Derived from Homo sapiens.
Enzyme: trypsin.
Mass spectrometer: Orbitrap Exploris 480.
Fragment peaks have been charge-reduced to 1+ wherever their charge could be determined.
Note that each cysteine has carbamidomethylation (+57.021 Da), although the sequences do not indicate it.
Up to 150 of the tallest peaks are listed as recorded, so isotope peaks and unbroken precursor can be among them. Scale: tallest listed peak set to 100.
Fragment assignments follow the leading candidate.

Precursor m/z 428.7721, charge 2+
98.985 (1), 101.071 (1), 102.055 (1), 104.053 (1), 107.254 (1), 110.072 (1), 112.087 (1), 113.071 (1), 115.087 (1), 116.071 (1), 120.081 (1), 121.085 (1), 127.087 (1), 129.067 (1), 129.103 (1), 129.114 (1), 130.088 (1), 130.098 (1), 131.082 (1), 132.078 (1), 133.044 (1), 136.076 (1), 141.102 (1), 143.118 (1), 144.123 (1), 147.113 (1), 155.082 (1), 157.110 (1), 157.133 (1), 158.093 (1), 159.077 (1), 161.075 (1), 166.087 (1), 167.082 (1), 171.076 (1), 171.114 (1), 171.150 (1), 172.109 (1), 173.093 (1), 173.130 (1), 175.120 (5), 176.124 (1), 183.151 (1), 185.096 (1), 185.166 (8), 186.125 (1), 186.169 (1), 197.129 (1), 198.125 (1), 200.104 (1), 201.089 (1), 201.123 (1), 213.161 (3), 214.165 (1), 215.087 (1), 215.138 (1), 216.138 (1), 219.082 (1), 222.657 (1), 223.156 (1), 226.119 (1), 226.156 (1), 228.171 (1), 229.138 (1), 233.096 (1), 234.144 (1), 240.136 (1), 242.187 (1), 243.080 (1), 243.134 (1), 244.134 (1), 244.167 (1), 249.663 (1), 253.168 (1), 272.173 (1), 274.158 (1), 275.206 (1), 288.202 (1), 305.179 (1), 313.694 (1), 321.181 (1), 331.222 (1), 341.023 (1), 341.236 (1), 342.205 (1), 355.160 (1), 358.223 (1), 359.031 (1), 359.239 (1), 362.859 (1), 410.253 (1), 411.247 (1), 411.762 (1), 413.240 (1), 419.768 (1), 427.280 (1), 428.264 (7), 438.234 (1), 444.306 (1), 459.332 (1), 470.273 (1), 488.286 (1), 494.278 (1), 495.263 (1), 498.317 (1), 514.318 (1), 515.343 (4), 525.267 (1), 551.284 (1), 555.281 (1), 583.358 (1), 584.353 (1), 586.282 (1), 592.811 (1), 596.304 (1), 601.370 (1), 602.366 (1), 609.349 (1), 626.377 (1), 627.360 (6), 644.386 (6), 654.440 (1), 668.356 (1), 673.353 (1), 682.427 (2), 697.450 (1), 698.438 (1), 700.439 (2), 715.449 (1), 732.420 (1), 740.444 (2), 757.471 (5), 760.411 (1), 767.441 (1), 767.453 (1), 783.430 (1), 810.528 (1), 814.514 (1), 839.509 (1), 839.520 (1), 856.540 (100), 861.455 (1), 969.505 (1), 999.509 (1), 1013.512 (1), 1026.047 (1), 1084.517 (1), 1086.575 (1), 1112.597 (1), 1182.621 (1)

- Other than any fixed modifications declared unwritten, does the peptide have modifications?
  The answer is no.

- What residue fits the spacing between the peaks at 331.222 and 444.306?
  With a residue mass of 113.084, leucine or isoleucine (L/I) matches the gap of 113.084.

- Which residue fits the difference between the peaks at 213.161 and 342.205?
  The two peaks differ by 129.044; this matches glutamate (E), residue mass 129.043.

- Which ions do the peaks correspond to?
  175.120 -> y1 +R; 331.222 -> y2 +R; 444.306 -> y3 +L; 515.343 -> y4 +A; 644.386 -> y5 +E; 757.471 -> y6 +I; 213.161 -> b2 +VI; 342.205 -> b3 +E; 413.240 -> b4 +A; 682.427 -> b6 +LR; 157.110 -> y1-H2O; 158.093 -> y1-NH3; 498.317 -> y4-NH3; 249.663 -> y4-NH3++; 626.377 -> y5-H2O; 627.360 -> y5-NH3; 313.694 -> y5-H2O++; 740.444 -> y6-NH3; 185.166 -> a2; 419.768 -> precursor-H2O++; 856.540 -> precursor; 470.273 -> int. EALR; 102.055 -> Imm-E; 112.087 -> Imm-R-NH3; 129.114 -> Imm-R; 176.124 -> y1 iso1; 186.169 -> a2 iso1; 214.165 -> b2 iso1

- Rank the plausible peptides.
  VIEALRR [0.99]

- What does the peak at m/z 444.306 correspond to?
  The annotation at m/z 444.306 is y3, which stands for the last 3 residues (LRR), charge 1+.

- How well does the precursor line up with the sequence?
  The m/z calculates to 428.7718, so the error is +0.7 ppm.

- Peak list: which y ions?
  y1, y2, y3, y4, y5 and y6.